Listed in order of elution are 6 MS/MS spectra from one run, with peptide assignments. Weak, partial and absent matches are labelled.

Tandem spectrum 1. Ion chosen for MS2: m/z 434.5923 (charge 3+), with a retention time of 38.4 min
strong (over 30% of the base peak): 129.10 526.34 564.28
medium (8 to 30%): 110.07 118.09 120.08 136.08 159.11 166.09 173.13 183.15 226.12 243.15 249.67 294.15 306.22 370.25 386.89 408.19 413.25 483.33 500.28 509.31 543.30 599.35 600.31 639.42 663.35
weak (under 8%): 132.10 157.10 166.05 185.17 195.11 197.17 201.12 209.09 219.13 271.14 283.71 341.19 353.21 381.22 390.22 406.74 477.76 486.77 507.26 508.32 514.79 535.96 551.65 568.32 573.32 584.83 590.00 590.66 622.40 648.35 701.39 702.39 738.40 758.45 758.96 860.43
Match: GVKQLIVGVNKM[Oxidation], 99%
Ions assigned:
- a2, 129.10
- y5, 564.28
- b5, 526.34
- y6, 663.35
- y3, 408.19
- b6, 639.42
- int NK, 243.15
- y2, 294.15
- y5-CH4SO, 500.28
- b4, 413.25
- y6-CH4SO, 599.35
- b5-NH3, 509.31
- y4, 507.26
- b2, 157.10
- y1, 166.05
- int GVN, 271.14
- b5-H2O, 508.32

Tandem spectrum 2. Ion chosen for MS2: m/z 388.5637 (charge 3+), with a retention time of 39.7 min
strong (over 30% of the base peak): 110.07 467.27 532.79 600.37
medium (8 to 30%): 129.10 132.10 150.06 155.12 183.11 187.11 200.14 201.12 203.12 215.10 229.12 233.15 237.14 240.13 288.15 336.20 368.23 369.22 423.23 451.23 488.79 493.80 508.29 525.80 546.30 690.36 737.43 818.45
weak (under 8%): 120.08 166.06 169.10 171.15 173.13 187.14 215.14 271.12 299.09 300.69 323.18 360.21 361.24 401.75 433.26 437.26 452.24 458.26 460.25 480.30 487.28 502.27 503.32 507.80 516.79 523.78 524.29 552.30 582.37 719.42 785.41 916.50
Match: LDVVHPAAKTL, 99%
Ions assigned:
- immonium H, 110.07
- y6, 600.37
- y2, 233.15
- int PAAK, 368.23
- int DVVH, 451.23
- y7++, 369.22
- b10-NH3++, 508.29
- int VVH, 336.20
- a2, 201.12
- b2, 229.12
- int PAA, 240.13
- y1, 132.10
- b5-H2O, 546.30
- y10++, 525.80
- y7, 737.43
- y2-H2O, 215.14
- y6-H2O, 582.37
- y7-H2O, 719.42
- y6++, 300.69
- int VVHP, 433.26
- y3, 361.24
- b10-H2O++, 507.80
- y5, 503.32
- b10++, 516.79
- y7-H2O++, 360.21

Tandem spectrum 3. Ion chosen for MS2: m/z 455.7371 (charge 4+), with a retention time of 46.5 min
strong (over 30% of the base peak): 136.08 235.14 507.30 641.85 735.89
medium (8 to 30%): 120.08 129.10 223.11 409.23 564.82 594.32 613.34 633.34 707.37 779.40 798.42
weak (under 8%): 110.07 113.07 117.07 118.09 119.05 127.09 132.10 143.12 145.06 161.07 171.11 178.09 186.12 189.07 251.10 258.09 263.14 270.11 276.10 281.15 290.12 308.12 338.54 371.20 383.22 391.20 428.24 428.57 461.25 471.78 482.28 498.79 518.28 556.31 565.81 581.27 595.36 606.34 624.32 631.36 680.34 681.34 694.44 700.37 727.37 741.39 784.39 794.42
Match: VYSGMGPDYRVLVHRA, 99%
Ions assigned:
- y11++, 641.85
- immonium Y, 136.08
- y8++, 507.30
- a2, 235.14
- y13++, 735.89
- y10++, 613.34
- y14++, 779.40
- y12++, 707.37
- y9++, 564.82
- y11-NH3++, 633.34
- y10+++, 409.23
- int YS-CO, 223.11
- b2, 263.14
- y4, 482.28
- y3, 383.22
- immonium H, 110.07
- int SG, 145.06
- int SG-CO, 117.07
- int GM-CO, 161.07
- y11+++ M+1, 428.57
- y11+++, 428.24
- int YSG-H2O, 290.12
- int YS, 251.10
- int GM, 189.07
- int SGM, 276.10
- y5, 595.36
- y8+++, 338.54
- int YSG, 308.12
- y6, 694.44
- y13-NH3++, 727.37
- y8-NH3++, 498.79
- int SGM-H2O, 258.09
- y9-NH3++, 556.31
- int GPD, 270.11

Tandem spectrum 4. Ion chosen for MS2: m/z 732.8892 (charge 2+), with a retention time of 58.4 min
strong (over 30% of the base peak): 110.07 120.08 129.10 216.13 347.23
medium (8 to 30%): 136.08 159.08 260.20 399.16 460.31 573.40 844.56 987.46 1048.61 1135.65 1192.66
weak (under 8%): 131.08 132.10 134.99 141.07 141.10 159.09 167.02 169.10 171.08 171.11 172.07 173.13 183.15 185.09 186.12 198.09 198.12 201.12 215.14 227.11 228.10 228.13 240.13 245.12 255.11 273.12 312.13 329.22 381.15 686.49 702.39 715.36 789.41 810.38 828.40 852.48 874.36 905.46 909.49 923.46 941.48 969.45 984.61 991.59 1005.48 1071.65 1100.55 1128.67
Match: GGGTGSGM[Oxidation]GTLLISKI, 50% or GGGTGSGM[Oxidation]GTLLLSKI, 50%
Leucine and isoleucine cannot be told apart here.
Ions assigned, assuming the first:
- y3, 347.23
- y4, 460.31
- y2, 260.20
- y10, 1048.61
- y12, 1192.66
- y8, 844.56
- y5, 573.40
- b12-H2O, 987.46
- b6-H2O, 399.16
- y11, 1135.65
- b5-H2O, 312.13
- y10-CH4SO, 984.61
- y12-CH4SO, 1128.67
- y1, 132.10
- b4, 273.12
- y3-H2O, 329.22
- b12, 1005.48
- b13-H2O, 1100.55
- y6, 686.49
- b4-H2O, 255.11
- y9, 991.59
- b3, 172.07
- y11-CH4SO, 1071.65
- a4, 245.12

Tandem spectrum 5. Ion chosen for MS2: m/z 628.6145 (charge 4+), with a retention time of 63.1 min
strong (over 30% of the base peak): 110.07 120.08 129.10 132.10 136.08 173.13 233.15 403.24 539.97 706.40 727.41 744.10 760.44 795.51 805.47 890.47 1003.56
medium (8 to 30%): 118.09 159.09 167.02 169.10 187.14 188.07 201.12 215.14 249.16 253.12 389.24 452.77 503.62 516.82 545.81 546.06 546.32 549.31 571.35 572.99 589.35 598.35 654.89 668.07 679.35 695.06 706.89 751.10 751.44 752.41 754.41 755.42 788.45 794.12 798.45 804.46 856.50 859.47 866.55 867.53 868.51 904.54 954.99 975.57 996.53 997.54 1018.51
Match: STIRLPHVKYICPHAPRIPVTL, 99%
Ions assigned:
- immonium Y, 136.08
- y7, 795.51
- immonium H, 110.07
- y2, 233.15
- int VT-CO, 173.13
- y1, 132.10
- b7, 805.47
- b20+++, 760.44
- b7++, 403.24
- b19+++, 727.41
- b12++, 706.40
- y8, 866.55
- int VT, 201.12
- b14+++, 549.31
- b8, 904.54
- b10-H2O++, 589.35
- y14++, 804.46
- y2-H2O, 215.14
- b9++, 516.82
- b7-NH3, 788.45
- int AP, 169.10
- b5, 571.35
- b21+++, 794.12
- b10++, 598.35
- b13+++, 503.62
- b15+++, 572.99
- b11++, 654.89
- b18+++, 695.06
- b8++, 452.77

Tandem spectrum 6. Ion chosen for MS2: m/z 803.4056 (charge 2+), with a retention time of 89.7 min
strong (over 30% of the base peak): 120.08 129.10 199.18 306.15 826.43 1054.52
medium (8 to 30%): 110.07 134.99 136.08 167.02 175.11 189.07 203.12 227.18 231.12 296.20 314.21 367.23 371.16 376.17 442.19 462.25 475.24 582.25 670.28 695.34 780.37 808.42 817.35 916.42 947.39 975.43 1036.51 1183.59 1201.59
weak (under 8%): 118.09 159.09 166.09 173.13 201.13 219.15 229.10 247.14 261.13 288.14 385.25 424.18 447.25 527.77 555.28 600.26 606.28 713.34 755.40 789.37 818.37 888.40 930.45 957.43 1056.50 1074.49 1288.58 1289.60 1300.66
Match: IISAPSADAPMFVMGV, 99%
Ions assigned:
- immonium F, 120.08
- b11, 1054.52
- y3, 306.15
- a2, 199.18
- b9, 826.43
- b2, 227.18
- y2, 175.11
- b12, 1201.59
- int MG, 189.07
- int PMF, 376.17
- int PSAD, 371.16
- int PSADA, 442.19
- int PMFV, 475.24
- b3-H2O, 296.20
- b4-H2O, 367.23
- b9-H2O, 808.42
- b12-H2O, 1183.59
- y7, 780.37
- int VM-CO, 203.12
- b3, 314.21
- b11-H2O, 1036.51
- int VM, 231.12
- b8, 755.40
- int IS, 201.13
- int FV, 247.14
- int PMFVM, 606.28
- y1, 118.09
- int IS-CO, 173.13
- b4, 385.25
- y3-H2O, 288.14
- b13, 1300.66
- int FV-CO, 219.15

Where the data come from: The study covers Escherichia coli and Homo sapiens. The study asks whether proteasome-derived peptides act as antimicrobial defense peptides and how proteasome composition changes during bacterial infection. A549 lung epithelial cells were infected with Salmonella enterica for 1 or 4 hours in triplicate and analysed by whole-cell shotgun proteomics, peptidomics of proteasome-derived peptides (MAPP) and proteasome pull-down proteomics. Conditions of this sample: strain: A549; material: cells. The spectra come from peptides that were not subjected to protease digestion. For these measurements the instrument was Orbitrap Exploris 480 and fragmentation was done by HCD.